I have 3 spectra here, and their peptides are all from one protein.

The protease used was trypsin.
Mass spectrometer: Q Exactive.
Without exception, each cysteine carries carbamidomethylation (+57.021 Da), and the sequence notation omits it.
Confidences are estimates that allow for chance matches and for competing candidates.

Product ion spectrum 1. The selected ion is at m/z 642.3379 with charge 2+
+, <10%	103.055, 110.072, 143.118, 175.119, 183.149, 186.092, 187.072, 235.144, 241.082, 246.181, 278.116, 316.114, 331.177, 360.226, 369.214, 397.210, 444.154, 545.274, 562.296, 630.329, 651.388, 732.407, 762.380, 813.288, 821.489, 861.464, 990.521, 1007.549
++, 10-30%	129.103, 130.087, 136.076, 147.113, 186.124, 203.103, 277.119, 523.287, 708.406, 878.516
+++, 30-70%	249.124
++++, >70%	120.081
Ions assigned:
  147.11 y1 +K
  246.18 y2 +V
  360.23 y3 +N
  523.29 y4 +Y
  651.39 y5 +K
  708.41 y6 +G
  821.49 y7 +L
  878.52 y8 +G
  1007.55 y9 +E
  277.12 b2 +FE
  129.10 y1-H2O
  130.09 y1-NH3
  990.52 y9-NH3
  249.12 a2
  186.12 int(GK)
  187.07 int(EG)
  278.12 int(YN)
  316.11 int(EEG)
  120.08 F immonium
  136.08 Y immonium
Proposed peptides:
#1 FEEGLGKYNVK 99%

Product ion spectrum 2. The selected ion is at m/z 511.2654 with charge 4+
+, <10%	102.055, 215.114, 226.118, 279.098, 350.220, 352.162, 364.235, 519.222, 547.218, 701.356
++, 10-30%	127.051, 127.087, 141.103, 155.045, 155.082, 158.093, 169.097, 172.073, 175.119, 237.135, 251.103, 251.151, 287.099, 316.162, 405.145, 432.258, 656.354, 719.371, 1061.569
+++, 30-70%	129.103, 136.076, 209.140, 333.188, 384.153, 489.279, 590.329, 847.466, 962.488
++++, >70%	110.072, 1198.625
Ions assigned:
  175.12 y1 +R
  333.19 y3 +TG
  432.26 y4 +V
  489.28 y5 +G
  590.33 y6 +T
  719.37 y7 +E
  847.47 y8 +K
  962.49 y9 +D
  1061.57 y10 +V
  1198.63 y11 +H
  656.35 y12++ +L
  169.10 b2 +AP
  226.12 b3 +G
  158.09 y1-NH3
  215.11 y2-NH3
  316.16 y3-NH3
  701.36 y7-H2O
  141.10 a2
  127.09 int(PG-CO)
  155.08 int(PG)
  172.07 int(GN)
  209.14 int(HV-CO)
  237.14 int(HV)
  251.10 int(DY-CO)
  251.15 int(LH)
  279.10 int(DY)
  287.10 int(GND)
  350.22 int(LHV)
  352.16 int(HVD)
  364.24 int(LLH)
  384.15 int(PGND)
  547.22 int(PGNDY)
  102.06 E immonium
  110.07 H immonium
  136.08 Y immonium
Proposed peptides:
#1 APGNDYLLHVDKETGVTGR 99%

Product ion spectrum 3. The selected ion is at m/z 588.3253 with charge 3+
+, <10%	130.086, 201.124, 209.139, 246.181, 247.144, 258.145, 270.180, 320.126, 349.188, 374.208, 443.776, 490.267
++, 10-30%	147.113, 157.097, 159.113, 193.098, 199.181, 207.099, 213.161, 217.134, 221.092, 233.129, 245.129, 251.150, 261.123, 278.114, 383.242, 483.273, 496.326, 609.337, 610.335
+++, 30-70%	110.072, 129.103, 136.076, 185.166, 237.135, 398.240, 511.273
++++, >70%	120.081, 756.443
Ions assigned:
  147.11 y1 +K
  246.18 y2 +V
  383.24 y3 +H
  496.33 y4 +L
  756.44 y6 +PY
  213.16 b2 +VL
  270.18 b3 +G
  490.27 b5 +YG
  129.10 y1-H2O
  130.09 y1-NH3
  185.17 a2
  157.10 int(GV)
  193.10 int(GY-CO)
  209.14 int(HV-CO)
  221.09 int(GY)
  233.13 int(PY-CO)
  237.14 int(HV)
  247.14 int(FV)
  251.15 int(LH)
  261.12 int(PY)
  278.11 int(GYG)
  320.13 int(GDF)
  374.21 int(PYL)
  610.34 int(PYLHV)
  110.07 H immonium
  120.08 F immonium
  136.08 Y immonium
Proposed peptides:
#1 VLGYGVGDFVPYLHVK 99%

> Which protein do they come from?
34 kDa membrane antigen (HMPREF9195_02240, A0AA87NND5, Treponema medium).

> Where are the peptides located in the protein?
VLGYGVGDFVPYLHVK (106-121), FEEGLGKYNVK (154-164), APGNDYLLHVDKETGVTGR (169-187).

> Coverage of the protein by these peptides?
Together they cover 46 out of 207 residues (22%).